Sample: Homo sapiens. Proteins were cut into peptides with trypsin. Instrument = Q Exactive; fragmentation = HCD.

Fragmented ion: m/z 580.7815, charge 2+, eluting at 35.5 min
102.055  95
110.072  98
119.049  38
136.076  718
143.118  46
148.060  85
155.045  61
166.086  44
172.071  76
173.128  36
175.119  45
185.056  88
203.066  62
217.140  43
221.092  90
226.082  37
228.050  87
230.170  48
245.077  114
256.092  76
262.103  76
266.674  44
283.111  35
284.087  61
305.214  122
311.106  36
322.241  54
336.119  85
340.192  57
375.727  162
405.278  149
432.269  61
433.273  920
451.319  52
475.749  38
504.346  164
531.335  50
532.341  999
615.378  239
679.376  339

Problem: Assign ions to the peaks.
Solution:
| m/z | ion |
|---|---|
| 148.060 | y(1) |
| 262.103 | y(2) |
| 433.273 | b(1) |
| 532.341 | b(2) |
| 679.376 | b(3) |
| 245.077 | y(2)-NH3 |
| 615.378 | b(3)-CH4SO |
| 405.278 | a(1) |
| 504.346 | a(2) |
| 172.071 | int(GN) |
| 221.092 | int(YG) |
| 283.111 | int(M[Oxidation]Y-CO) |
| 311.106 | int(M[Oxidation]Y) |
| 102.055 | immonium E |
| 136.076 | immonium Y |
| 305.214 | intact tag |

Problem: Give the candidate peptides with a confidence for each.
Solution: {"[TMTpro]-QVM[Oxidation]YGNE": 0.98}

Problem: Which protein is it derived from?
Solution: C-Jun-amino-terminal kinase-interacting protein 4 (SPAG9, O60271), residues 1315 to 1321.

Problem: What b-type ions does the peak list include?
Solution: b1, b2 and b3.

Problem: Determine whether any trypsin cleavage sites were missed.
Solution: Count: 0.

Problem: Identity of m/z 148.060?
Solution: The ion y(1) gives the peak at m/z 148.060; it corresponds to the last residue (E), charge 1+.